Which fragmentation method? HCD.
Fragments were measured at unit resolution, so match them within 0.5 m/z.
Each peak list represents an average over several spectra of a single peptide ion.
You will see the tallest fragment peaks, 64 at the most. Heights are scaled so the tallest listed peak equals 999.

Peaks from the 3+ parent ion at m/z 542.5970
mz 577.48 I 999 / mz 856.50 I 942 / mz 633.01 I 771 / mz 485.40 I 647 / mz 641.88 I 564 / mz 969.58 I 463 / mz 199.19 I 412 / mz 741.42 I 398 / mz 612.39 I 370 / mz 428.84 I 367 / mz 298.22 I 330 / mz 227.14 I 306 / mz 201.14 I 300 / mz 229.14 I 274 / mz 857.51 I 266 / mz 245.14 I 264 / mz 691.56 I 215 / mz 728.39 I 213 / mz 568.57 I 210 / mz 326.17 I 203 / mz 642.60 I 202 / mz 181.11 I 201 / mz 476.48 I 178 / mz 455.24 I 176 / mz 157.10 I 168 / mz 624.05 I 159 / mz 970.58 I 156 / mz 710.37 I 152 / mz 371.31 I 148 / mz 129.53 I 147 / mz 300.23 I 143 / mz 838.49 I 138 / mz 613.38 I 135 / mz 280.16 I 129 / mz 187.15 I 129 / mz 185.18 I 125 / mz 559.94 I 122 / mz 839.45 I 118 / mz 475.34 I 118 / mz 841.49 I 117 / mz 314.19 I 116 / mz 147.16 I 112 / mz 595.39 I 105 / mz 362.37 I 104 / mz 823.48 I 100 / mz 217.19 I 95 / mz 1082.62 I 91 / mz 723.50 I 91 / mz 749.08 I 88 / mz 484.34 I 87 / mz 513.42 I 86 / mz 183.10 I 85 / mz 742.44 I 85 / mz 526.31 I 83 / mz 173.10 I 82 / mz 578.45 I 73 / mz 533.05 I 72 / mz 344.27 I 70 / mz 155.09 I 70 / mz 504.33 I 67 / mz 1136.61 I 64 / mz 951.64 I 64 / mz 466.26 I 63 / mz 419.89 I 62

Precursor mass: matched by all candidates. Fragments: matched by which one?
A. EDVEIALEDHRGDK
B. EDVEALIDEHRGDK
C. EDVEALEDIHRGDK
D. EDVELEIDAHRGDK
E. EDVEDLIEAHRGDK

Chosen: B (EDVEALIDEHRGDK). How many b and y ions match? 13 for A, 16 for B, 12 for C, 9 for D and 9 for E.

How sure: 99%
Ions assigned:
147.16,y1
475.34,y4
612.39,y5
741.42,y6
371.31,y6^2+
856.50,y7
428.84,y7^2+
969.58,y8
485.40,y8^2+
1082.62,y9
577.48,y10^2+
641.88,y11^2+
691.56,y12^2+
749.08,y13^2+
245.14,b2
344.27,b3
595.39,y5-NH3
723.50,y6-H2O
838.49,y7-H2O
419.89,y7-H2O^2+
951.64,y8-H2O
476.48,y8-H2O^2+
533.05,y9-H2O^2+
1136.61,y10-NH3
633.01,y11-H2O^2+
227.14,b2-H2O
326.17,b3-H2O
455.24,b4-H2O
526.31,b5-H2O
217.19,a2
613.38,y5 M+1
742.44,y6 M+1
857.51,y7 M+1
970.58,y8 M+1